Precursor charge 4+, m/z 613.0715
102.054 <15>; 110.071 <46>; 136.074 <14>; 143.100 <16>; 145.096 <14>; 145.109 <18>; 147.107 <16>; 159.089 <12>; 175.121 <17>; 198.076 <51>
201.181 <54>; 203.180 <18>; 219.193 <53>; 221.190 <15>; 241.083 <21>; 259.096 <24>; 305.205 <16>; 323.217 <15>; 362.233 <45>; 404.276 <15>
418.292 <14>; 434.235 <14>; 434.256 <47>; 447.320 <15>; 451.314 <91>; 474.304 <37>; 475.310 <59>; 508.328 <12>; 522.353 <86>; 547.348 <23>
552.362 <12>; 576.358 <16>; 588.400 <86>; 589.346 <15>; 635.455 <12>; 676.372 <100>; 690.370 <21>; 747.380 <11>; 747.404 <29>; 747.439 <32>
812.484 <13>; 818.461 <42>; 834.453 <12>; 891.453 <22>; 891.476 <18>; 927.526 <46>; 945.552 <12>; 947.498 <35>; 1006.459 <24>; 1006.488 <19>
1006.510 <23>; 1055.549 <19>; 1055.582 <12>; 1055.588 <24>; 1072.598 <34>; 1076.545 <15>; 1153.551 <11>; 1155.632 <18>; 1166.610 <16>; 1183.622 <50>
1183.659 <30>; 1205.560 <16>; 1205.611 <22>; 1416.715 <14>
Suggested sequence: (itraq8)-GLLHSDQELFNGGSTDSLVR
Assignment confidence: 80%
Other possibilities: (itraq8)-GLLHSDQQLFNGGSTDSIVR at M+1 (15%)
Different peptides fit this precursor.
Assigned peaks, taking the likeliest candidate: y1 at 175.12; y4 at 474.30; y6 at 690.37; y9 at 891.45; b1 at 362.23; b2 at 475.31; b3 at 588.40; b5 at 812.48; b6 at 927.53; b7 at 1055.58; b8-18 at 1166.61; a2 at 447.32; imm. E at 102.05; imm. H at 110.07

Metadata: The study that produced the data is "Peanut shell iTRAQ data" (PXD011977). Organism(s): Arachis hypogaea. Sample details: run type: fraction series; material: shell; extract: high-pH reversed-phase peptide fraction; itraq channels: mixed treatment conditions. Enzyme used for proteolysis: trypsin. Run on TripleTOF 5600.